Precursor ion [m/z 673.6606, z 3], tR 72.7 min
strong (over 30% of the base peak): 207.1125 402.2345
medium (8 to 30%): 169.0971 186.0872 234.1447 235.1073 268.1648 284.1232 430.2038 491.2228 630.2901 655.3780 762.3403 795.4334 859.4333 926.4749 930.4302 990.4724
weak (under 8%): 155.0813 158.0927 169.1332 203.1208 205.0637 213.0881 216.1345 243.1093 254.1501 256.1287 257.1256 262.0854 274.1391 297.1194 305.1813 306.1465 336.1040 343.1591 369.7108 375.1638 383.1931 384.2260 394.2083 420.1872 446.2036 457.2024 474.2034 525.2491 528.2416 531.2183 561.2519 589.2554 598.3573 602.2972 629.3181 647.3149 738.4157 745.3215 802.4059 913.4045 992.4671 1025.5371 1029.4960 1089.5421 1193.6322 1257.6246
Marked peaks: internal GP = 155.08; internal AN-CO = 158.09; internal PA = 169.10; internal AN = 186.09; internal GM[Oxidation] = 205.06; a2 = 207.11; internal DP = 213.09; y2-H2O = 216.13; y2 = 234.14; b2 = 235.11; internal NAG = 243.11; internal GPV = 254.15; internal PAS = 256.13; internal ANA = 257.13; internal GM[Oxidation]G = 262.09; internal PAV = 268.16; internal DPA = 284.12; y3 = 305.18; b3 = 306.15; internal MGM[Oxidation] = 336.10; internal AGVD = 343.16; internal VDPA = 383.19; y4-H2O = 384.23; y4 = 402.23; b4 = 420.19; b5 = 491.22; b6-NH3 = 531.22; y6 = 598.36; y13²⁺ = 629.32; b7-NH3 = 630.29; b7 = 647.31; y7 = 655.38; y8-CH4SO = 738.42; b8-NH3 = 745.32; b8 = 762.34; y9-CH4SO = 795.43; y8 = 802.41; y9 = 859.43; b10-NH3 = 913.40; y10-CH4SO = 926.47; b10 = 930.43; y10 = 990.47; y11-CH4SO = 1025.54; b11 = 1029.50; y11 = 1089.54; y13-CH4SO = 1193.63; y13 = 1257.62
Putative IDs:
- AYANAGVDPAVMGM[Oxidation]GPVPASK (confidence 0.99)
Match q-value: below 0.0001
Source protein: Acetyl-CoA acetyltransferase (Acetoacetyl-CoA thiolase) (phaA, Q1LNN6)
Measured neutral mass: 2017.960 Da

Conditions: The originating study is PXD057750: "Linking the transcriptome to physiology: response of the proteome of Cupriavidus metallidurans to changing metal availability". The sample derives from Cupriavidus metallidurans CH34. Experimental condition: medium: Tris-buffered mineral salt medium with sodium gluconate. The digestion used trypsin. Acquisition: HCD on Orbitrap Exploris 480.